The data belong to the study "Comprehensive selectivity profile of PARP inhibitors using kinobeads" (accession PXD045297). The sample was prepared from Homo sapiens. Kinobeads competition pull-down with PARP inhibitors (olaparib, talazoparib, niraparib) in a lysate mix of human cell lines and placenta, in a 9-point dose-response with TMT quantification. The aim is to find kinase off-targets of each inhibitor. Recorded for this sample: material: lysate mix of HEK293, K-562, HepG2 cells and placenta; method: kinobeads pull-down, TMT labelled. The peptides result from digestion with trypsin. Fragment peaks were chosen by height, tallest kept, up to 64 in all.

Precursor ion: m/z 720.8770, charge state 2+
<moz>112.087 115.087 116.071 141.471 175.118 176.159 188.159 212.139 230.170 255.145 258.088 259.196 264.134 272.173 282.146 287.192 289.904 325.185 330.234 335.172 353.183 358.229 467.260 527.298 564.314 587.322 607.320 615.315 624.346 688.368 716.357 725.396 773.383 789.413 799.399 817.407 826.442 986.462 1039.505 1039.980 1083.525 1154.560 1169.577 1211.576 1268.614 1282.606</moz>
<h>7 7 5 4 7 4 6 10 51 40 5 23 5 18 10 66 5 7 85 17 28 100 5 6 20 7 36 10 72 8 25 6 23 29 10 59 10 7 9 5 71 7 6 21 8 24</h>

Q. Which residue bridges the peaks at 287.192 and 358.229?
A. Gap 71.037: alanine (A), residue mass 71.037.

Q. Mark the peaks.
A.
y1 +R 175.118
y2 +P 272.173
y5 +PSA 527.298
y6 +P 624.346
y7 +T 725.396
y8 +T 826.442
y9 +C(cam) 986.462
y10 +P 1083.525
y11 +A 1154.560
b1 +(tmt)-G 287.192
b2 +A 358.229
b4 +PC(cam) 615.315
b5 +T 716.357
b6 +T 817.407
b10 1169.577
y2-NH3 255.145
y6-NH3 607.320
b6-H2O 799.399
a1 259.196
a2 330.234
a5 688.368
a6 789.413
internal-PPS-H2O 264.134
internal-PPS 282.146
internal-PPSA 353.183
immonium R-NH3 112.087
tag ion 230.170

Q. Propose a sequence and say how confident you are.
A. (tmt)-GAPC(cam)TTPPSAPR
Confidence: 99%

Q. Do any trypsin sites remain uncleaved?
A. No missed cleavages.

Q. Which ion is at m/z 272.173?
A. Ion y2 is the peak at m/z 272.173: the last 2 residues (PR), charge 1+.

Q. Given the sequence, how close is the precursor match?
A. Calculation gives m/z 720.8770, hence an error of 0.0 ppm.

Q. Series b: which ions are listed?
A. b1, b2, b4, b5, b6 and b10.